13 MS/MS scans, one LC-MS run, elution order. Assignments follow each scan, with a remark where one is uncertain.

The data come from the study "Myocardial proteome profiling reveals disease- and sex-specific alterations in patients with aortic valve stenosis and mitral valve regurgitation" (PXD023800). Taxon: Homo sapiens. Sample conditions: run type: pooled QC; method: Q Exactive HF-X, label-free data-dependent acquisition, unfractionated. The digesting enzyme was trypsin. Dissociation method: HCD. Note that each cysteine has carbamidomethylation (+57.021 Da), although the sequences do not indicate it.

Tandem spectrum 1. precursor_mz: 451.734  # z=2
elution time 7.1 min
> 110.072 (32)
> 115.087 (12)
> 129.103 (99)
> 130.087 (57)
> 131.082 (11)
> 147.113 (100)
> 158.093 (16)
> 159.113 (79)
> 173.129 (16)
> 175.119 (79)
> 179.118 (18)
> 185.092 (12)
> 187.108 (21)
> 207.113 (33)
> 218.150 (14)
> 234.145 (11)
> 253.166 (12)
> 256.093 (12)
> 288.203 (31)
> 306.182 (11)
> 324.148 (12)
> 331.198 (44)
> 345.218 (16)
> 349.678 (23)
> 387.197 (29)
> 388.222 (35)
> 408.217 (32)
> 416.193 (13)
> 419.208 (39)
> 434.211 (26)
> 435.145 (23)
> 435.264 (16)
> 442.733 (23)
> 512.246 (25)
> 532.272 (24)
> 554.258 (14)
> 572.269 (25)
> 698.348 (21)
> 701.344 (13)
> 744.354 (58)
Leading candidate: SVTT[Dehydrated]SNPSK
Reliability: 50%
Alternative assignments: SVT[Dehydrated]TSNPSK - 40%
Taxon: Homo sapiens; Precursor neutral mass: 901.453 Da
Matched peaks (top candidate): y1-H2O at 129.10, y1-NH3 at 130.09, y1 at 147.11, a2 at 159.11, b2 at 187.11, y2 at 234.15, y3 at 331.20, y7-H2O^2 at 349.68, y8^2 at 408.22, y5 at 532.27, b6-H2O at 554.26, b6 at 572.27, y7-H2O at 698.35

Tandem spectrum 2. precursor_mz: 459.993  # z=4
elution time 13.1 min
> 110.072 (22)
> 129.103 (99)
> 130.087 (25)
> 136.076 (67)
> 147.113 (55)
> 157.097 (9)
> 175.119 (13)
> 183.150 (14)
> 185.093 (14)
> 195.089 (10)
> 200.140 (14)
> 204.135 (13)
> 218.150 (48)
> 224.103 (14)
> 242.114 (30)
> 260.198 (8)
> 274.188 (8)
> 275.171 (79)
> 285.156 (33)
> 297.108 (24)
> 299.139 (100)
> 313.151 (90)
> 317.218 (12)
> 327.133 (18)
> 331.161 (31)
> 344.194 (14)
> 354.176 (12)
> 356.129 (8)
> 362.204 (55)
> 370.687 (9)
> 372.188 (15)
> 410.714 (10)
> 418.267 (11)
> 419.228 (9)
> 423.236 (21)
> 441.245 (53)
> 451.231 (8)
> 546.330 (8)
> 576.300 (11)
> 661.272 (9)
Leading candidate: TRGGGQSVQFTDIETLK
Reliability: 30%
Precursor neutral mass: 1835.943 Da
Matched peaks: y1-H2O at 129.10, y1-NH3 at 130.09, y1 at 147.11, y2 at 260.20, b8^2 at 372.19

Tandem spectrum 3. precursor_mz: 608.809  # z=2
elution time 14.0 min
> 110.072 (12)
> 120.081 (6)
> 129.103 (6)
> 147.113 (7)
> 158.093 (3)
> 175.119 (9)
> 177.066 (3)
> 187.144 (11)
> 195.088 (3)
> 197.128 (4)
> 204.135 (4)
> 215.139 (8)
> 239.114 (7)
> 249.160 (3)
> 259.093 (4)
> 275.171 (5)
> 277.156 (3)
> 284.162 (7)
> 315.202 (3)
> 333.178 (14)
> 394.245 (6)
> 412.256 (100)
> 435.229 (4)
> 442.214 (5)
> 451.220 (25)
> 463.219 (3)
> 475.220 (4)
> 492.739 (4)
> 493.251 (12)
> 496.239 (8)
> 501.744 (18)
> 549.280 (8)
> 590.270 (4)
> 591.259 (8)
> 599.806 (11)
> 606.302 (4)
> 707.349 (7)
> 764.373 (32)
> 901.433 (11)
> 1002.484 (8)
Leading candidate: TLTHGTAVCTR
Reliability: 99%
Formula: C49H85N17O17S; Intensity explained: 47%; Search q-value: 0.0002; Taxon: Homo sapiens; Precursor neutral mass: 1215.603 Da; Specificity: one end was not made by the enzyme
Matched peaks: immonium H at 110.07, y1-NH3 at 158.09, y1 at 175.12, a2 at 187.14, int(HG) at 195.09, b2-H2O at 197.13, b2 at 215.14, int(TH) at 239.11, y8-H2O^2 at 442.21, y8^2 at 451.22, y9-H2O^2 at 492.74, y9^2 at 501.74, y10-H2O^2 at 549.28, prec-H2O^2 at 599.81, y5 at 606.30, y6 at 707.35, y7 at 764.37, y8 at 901.43, y9 at 1002.48

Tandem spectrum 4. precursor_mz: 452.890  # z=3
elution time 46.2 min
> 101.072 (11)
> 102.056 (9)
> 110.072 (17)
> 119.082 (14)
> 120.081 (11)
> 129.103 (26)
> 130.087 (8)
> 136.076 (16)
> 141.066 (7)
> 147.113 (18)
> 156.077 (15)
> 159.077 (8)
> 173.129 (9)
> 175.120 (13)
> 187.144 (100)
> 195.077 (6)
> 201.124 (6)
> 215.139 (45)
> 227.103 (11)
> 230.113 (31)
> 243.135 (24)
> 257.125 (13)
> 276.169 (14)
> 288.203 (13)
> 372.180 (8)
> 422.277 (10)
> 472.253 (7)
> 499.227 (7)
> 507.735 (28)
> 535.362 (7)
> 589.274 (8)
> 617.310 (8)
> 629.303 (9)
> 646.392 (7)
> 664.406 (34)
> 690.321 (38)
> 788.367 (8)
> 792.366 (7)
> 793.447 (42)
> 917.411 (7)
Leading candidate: TQIPENW[Trp->Kynurenin]EHAK
Reliability: 85%
Formula: C59H89N17O20; Intensity explained: 26%; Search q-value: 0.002; Taxon: Homo sapiens; Precursor neutral mass: 1355.648 Da
Matched peaks: immonium Q at 101.07, immonium E at 102.06, immonium H at 110.07, y1-H2O at 129.10, y1-NH3 at 130.09, y1 at 147.11, y2-NH3 at 201.12, b2 at 230.11, y8-NH3^2 at 499.23, y8^2 at 507.74, y6 at 788.37, y7 at 917.41

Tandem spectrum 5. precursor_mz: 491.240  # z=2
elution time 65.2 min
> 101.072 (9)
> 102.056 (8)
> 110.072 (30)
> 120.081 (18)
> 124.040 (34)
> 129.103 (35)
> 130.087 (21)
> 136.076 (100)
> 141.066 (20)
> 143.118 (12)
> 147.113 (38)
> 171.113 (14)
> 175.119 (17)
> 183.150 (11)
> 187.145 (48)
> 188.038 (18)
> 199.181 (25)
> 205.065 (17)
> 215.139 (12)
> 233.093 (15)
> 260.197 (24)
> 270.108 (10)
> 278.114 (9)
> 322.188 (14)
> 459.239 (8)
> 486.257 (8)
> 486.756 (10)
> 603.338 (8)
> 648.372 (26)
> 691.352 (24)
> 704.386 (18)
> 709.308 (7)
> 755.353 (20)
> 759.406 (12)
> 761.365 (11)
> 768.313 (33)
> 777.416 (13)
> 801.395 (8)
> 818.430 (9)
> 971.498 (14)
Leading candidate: GM[Oxidation]EPW[Trp->Kynurenin]TLK
Reliability: 85%
Formula: C43H68N10O14S; Intensity explained: 29%; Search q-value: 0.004; Taxon: Homo sapiens; Precursor neutral mass: 980.465 Da
Matched peaks: immonium E at 102.06, y1-H2O at 129.10, y1-NH3 at 130.09, b2-CH4SO at 141.07, y1 at 147.11, b2 at 205.07, y2 at 260.20, b3-CH4SO at 270.11, prec-CH4SO^2 at 459.24, y5 at 648.37, y6-H2O at 759.41, y6 at 777.42

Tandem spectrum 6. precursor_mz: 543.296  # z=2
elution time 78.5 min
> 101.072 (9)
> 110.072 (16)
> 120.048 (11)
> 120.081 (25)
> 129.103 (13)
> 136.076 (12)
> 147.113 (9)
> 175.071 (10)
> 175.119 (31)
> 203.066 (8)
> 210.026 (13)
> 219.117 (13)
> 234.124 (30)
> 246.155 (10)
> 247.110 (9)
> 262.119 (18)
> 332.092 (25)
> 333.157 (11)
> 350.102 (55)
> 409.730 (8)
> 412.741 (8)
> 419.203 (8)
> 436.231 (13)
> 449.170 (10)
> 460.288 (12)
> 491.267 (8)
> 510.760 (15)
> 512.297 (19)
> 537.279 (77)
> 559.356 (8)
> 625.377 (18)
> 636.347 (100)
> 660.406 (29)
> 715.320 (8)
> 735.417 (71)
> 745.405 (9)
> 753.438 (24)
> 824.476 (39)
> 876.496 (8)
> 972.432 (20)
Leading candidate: NFAQIHTVR
Reliability: 99%
Formula: C48H76N16O13; Intensity explained: 29%; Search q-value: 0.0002; Taxon: Homo sapiens; Precursor neutral mass: 1084.577 Da; Specificity: one end was not made by the enzyme
Matched peaks: immonium Q at 101.07, immonium H at 110.07, immonium F at 120.08, y1 at 175.12, a2 at 234.12, b2 at 262.12, b3 at 333.16, y7^2 at 412.74, y4 at 512.30, y5 at 625.38, y6 at 753.44, y7 at 824.48

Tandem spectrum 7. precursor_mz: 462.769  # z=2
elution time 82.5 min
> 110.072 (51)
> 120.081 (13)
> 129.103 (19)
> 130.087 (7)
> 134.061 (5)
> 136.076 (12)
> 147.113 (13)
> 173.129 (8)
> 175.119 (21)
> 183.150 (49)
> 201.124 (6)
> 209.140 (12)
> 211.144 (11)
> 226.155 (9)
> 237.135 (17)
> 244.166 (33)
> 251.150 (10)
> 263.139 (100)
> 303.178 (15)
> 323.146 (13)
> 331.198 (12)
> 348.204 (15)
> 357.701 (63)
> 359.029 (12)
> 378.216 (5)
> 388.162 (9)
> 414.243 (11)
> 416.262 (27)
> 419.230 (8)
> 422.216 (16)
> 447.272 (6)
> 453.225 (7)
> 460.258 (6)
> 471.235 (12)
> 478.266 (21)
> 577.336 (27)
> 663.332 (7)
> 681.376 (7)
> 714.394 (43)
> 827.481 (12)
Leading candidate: PLHVFSPK
Reliability: 99%
Formula: C45H69N11O10; Intensity explained: 64%; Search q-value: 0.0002; Precursor neutral mass: 923.523 Da; Specificity: one end was not made by the enzyme
Matched peaks: immonium H at 110.07, immonium F at 120.08, y1-H2O at 129.10, y1-NH3 at 130.09, y1 at 147.11, a2 at 183.15, int(HV-CO) at 209.14, b2 at 211.14, y2-H2O at 226.16, int(HV) at 237.14, y2 at 244.17, int(LH) at 251.15, y3 at 331.20, b3 at 348.20, y6^2 at 357.70, y7^2 at 414.24, b4 at 447.27, y4-H2O at 460.26, int(HVFS) at 471.24, y4 at 478.27, y5 at 577.34, b6 at 681.38, y6 at 714.39, y7 at 827.48

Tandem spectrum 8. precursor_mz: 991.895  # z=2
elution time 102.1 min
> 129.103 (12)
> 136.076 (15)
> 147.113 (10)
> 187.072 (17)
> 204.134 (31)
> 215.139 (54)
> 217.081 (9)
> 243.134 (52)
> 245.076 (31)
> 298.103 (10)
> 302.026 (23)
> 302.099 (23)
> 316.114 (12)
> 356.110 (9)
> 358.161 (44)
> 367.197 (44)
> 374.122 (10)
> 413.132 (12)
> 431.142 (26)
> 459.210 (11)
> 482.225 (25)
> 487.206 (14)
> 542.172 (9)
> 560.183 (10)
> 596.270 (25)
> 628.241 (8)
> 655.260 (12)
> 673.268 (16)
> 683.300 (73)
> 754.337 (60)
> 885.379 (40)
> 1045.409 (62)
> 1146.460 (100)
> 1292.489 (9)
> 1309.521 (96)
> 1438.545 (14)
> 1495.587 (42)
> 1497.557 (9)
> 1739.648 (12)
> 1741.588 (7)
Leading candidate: LEDEGEYTCMASNDYGK picked at isotope +1
Reliability: 99%
Formula: C81H120N20O34S2; Intensity explained: 92%; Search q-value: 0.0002; Taxon: Homo sapiens; Precursor neutral mass: 1981.775 Da (M+1 peak)
Matched peaks: y1-H2O at 129.10, immonium Y at 136.08, y1 at 147.11, int(EG) at 187.07, y2 at 204.13, a2 at 215.14, int(ED-CO) at 217.08, b2 at 243.13, int(ED) at 245.08, int(EGE-H2O) at 298.10, int(DEG) at 302.10, int(EGE) at 316.11, int(EDE-H2O) at 356.11, b3 at 358.16, y3 at 367.20, int(EDE) at 374.12, int(EDEG) at 431.14, a4 at 459.21, y4 at 482.23, b4 at 487.21, y5 at 596.27, y11^2 at 655.26, b6 at 673.27, y6 at 683.30, y7 at 754.34, y8 at 885.38, y9 at 1045.41, y10 at 1146.46, y11-NH3 at 1292.49, y11 at 1309.52, y13 at 1495.59, y15 at 1739.65

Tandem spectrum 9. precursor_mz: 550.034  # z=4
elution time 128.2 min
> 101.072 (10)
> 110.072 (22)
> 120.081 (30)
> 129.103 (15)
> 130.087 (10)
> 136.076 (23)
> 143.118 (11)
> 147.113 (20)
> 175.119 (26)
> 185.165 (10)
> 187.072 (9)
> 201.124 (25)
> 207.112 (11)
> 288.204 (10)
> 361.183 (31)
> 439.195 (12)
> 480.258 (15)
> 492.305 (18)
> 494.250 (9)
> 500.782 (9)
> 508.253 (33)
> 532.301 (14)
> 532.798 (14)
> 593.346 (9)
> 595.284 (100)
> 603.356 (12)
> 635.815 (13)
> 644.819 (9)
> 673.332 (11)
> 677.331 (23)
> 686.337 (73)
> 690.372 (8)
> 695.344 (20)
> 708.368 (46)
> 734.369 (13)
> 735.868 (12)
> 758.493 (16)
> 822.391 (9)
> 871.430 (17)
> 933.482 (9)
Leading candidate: ETAHPALHISSSGTVISFGER picked at isotope +1
Reliability: 90%
Formula: C95H150N28O32; Intensity explained: 58%; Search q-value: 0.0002; Taxon: Homo sapiens; Precursor neutral mass: 2196.107 Da (M+1 peak)
Matched peaks: immonium H at 110.07, immonium F at 120.08, y1 at 175.12, int(GE) at 187.07, int(IS) at 201.12, y3 at 361.18, b4 at 439.20, y4 at 508.25, y5 at 595.28, b13-H2O^2 at 635.82, b13^2 at 644.82, b14-H2O^2 at 686.34, b14^2 at 695.34, y6 at 708.37, b15-H2O^2 at 735.87

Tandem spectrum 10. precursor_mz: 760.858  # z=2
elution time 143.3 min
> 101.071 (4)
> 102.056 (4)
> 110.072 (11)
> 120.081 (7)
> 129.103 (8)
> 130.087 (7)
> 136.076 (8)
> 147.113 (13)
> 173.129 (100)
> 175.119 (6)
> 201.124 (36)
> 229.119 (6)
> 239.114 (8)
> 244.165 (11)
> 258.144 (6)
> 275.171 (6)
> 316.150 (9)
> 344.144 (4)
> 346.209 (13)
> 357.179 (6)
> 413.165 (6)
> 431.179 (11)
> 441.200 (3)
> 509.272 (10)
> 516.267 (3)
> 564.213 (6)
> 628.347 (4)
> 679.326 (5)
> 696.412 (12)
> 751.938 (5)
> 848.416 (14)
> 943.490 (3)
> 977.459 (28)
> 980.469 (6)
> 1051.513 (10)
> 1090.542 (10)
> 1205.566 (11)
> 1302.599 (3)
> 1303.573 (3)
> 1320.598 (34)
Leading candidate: SIDDLED[Dehydrated]ELYAQK
Reliability: 60%
Alternative assignments: SIDDLEDE[Dehydrated]LYAQK - 25%
Taxon: Homo sapiens; Precursor neutral mass: 1519.701 Da
Matched peaks (top candidate): immonium Q at 101.07, immonium E at 102.06, y1-H2O at 129.10, y1-NH3 at 130.09, immonium Y at 136.08, y1 at 147.11, a2 at 173.13, b2 at 201.12, int(ID) at 229.12, y2-NH3 at 258.14, y2 at 275.17, b3 at 316.15, int(IDD) at 344.14, y3 at 346.21, b4-H2O at 413.17, b4 at 431.18, y4 at 509.27, y7 at 848.42, y8 at 977.46, y9 at 1090.54, y10 at 1205.57, y11-NH3 at 1303.57, y11 at 1320.60

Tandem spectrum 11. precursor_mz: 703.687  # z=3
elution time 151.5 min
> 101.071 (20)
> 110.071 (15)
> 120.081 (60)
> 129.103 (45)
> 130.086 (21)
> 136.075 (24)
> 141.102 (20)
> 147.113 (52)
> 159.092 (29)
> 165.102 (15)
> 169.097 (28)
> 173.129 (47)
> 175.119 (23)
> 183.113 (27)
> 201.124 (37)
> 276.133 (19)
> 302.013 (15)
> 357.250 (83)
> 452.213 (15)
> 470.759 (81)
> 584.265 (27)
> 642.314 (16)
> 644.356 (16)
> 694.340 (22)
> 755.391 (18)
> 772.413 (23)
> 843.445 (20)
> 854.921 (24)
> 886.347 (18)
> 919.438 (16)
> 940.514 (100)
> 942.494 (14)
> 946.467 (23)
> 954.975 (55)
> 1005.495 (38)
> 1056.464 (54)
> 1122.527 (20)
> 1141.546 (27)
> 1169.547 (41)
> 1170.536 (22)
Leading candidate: VTAENEYGIGLPAQTADPIK plus a sodium ion in place of a proton (+21.982 Da), site not determined
Reliability: 90%
Taxon: Homo sapiens; Precursor neutral mass: 2108.039 Da
Matched peaks: immonium Q at 101.07, y1-H2O at 129.10, y1-NH3 at 130.09, immonium Y at 136.08, int(PA-CO) at 141.10, y1 at 147.11, int(PA) at 169.10, a2 at 173.13, b2-H2O at 183.11, b2 at 201.12, y3 at 357.25, y9^2 at 470.76, int(PAQTAD) at 584.27, y6 at 644.36, y7-NH3 at 755.39, y7 at 772.41, y8 at 843.45, y16^2 at 854.92, b8 at 886.35, y17^2 at 919.44, y9 at 940.51, y18-NH3^2 at 946.47, y18^2 at 954.98, y19^2 at 1005.50, b10 at 1056.46, a11 at 1141.55, b11 at 1169.55

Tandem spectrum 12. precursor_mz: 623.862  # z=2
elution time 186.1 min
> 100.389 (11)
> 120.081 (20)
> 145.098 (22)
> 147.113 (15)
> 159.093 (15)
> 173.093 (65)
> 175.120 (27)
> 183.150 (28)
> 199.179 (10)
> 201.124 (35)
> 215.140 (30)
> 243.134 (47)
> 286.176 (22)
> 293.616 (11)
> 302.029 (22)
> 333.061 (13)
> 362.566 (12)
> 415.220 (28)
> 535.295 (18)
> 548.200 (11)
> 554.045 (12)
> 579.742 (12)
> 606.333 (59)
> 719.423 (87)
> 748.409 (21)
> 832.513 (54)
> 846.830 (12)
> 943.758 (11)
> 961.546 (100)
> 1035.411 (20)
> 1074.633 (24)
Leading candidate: TAIEILAW[Trp->Kynurenin]GLR
Reliability: 85%
Formula: C57H95N15O16; Intensity explained: 68%; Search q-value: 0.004; Precursor neutral mass: 1245.709 Da
Matched peaks: a2 at 145.10, immonium W at 159.09, b2 at 173.09, y1 at 175.12, int(IE-CO) at 215.14, int(IE) at 243.13, b3 at 286.18, b4 at 415.22, y4 at 535.30, y5 at 606.33, y6 at 719.42, y7 at 832.51, y8 at 961.55, y9 at 1074.63

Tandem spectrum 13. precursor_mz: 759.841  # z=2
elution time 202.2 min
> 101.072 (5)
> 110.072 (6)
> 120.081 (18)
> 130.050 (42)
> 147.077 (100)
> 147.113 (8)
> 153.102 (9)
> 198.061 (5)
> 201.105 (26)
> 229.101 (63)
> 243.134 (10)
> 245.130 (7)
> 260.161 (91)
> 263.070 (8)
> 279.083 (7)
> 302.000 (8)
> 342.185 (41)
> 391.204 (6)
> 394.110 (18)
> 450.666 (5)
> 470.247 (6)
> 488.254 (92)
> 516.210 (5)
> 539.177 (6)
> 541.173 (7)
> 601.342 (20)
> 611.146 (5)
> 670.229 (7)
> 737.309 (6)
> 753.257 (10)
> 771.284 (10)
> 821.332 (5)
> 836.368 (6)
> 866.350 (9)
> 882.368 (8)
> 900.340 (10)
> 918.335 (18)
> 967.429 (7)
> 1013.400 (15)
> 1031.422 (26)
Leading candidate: M[Oxidation]MDFETFLPMLQ
Reliability: 55%
Alternative assignments: MM[Oxidation]DFETFLPMLQ - 40%
Taxon: Homo sapiens; Precursor neutral mass: 1517.667 Da
Matched peaks (top candidate): immonium Q at 101.07, immonium F at 120.08, y1-NH3 at 130.05, y1 at 147.08, int(PM-CO) at 201.11, int(PM) at 229.10, y2-NH3 at 243.13, int(ML) at 245.13, y2 at 260.16, b2 at 279.08, int(LPM) at 342.19, y3 at 391.20, b3 at 394.11, y4-H2O at 470.25, y4 at 488.25, b4 at 541.17, y5 at 601.34, b5 at 670.23, b6-H2O at 753.26, b6 at 771.28, b7-H2O at 900.34, b7 at 918.34, b8-CH4SO at 967.43, b8-H2O at 1013.40, b8 at 1031.42